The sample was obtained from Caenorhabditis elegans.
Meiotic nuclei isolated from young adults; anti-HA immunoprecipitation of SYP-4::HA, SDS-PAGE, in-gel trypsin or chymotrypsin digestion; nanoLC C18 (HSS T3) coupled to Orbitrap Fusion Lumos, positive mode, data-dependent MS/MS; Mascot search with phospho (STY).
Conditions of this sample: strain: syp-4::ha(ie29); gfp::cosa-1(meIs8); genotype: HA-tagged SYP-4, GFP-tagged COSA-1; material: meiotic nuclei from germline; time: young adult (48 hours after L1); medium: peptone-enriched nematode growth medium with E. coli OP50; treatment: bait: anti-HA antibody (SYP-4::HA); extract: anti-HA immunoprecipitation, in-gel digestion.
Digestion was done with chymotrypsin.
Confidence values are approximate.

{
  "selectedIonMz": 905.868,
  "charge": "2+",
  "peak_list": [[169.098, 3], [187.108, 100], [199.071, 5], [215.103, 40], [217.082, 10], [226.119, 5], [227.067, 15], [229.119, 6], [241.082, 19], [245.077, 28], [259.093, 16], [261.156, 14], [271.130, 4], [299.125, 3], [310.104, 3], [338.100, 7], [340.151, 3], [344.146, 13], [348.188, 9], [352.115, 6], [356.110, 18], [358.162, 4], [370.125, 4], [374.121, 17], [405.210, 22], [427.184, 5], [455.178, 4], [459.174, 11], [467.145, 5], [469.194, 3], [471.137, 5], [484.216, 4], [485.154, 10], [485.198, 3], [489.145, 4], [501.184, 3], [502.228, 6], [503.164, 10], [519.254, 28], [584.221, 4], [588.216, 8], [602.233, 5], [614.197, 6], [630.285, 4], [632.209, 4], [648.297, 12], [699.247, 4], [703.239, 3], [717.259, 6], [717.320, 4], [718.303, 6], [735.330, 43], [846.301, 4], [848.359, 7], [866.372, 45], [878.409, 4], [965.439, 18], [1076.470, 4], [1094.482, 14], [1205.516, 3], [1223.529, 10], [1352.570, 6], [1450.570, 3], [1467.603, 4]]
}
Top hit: DVEDEEEVMSENGSNK
Posterior probability: 0.99
Modifications: none
Theoretical neutral mass: 1809.7211 Da
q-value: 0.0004
Protein: Synaptonemal complex protein 4 (syp-4, Q9N5K3)
Location: 476-491
Taxon: Caenorhabditis elegans
Peak identities: 187.108 [a2+], 199.071 [int(SE-H2O)], 215.103 [b2+], 217.082 [int(SE)], 227.067 [int(ED-H2O)], 229.119 [int(VE)], 241.082 [int(EE-H2O)], 245.077 [int(ED)], 259.093 [int(EE)], 261.156 [y2+], 340.151 [int(EEV-H2O)], 344.146 [b3+], 348.188 [y3+], 356.110 [int(EDE-H2O)], 358.162 [int(EEV)], 374.121 [int(EDE)], 405.210 [y4+], 459.174 [b4+], 502.228 [y5-NH3+], 503.164 [int(EDEE)], 519.254 [y5+], 588.216 [b5+], 630.285 [y6-H2O+], 648.297 [y6+], 699.247 [b6-H2O+], 717.259 [b6+], 717.320 [y7-H2O+], 718.303 [y7-NH3+], 735.330 [y7+], 846.301 [b7+], 848.359 [y15++], 866.372 [y8+], 965.439 [y9+], 1076.470 [y10-H2O+], 1094.482 [y10+], 1205.516 [y11-H2O+], 1223.529 [y11+], 1352.570 [y12+], 1450.570 [y13-NH3+], 1467.603 [y13+]